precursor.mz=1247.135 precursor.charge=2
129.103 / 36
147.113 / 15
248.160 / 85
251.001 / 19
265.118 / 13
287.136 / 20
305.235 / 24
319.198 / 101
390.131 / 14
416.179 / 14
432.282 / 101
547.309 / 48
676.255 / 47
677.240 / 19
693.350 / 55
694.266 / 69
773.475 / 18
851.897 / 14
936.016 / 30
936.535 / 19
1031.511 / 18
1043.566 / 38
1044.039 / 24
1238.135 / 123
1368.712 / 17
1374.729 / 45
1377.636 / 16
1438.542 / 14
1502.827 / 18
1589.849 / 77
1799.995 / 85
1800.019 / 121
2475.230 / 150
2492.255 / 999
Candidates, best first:
- EYDTNAPISKEELTELLDLATK (prob. 0.99)
Modified residues: none
Intensity explained: 42%
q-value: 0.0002
Organism: Bacillus subtilis
Residues the ladder does not order: E1-D3, T4-N5, P7-I8, L13-E15
What each peak is: {"129.103": "y1-H2O+", "147.113": "y1+", "248.160": "y2+", "265.118": "a2+", "287.136": "internal TNA", "319.198": "y3+", "390.131": "b3-H2O+", "432.282": "y4+", "547.309": "y5+", "676.255": "b6-H2O+", "677.240": "b6-NH3+", "694.266": "b6+", "773.475": "y7+", "851.897": "b15-H2O++", "936.016": "y17++", "1031.511": "b18++", "1043.566": "y19++", "1238.135": "precursor-H2O++", "1374.729": "y12+", "1377.636": "b12+", "1502.827": "y13+", "1589.849": "y14+", "1799.995": "y16+"}

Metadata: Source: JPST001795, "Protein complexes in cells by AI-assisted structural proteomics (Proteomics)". The analysed material came from Bacillus subtilis subsp. subtilis str. 168. Conditions of this sample: strain: 168. The digesting enzyme was trypsin. Analysis was carried out on Q Exactive.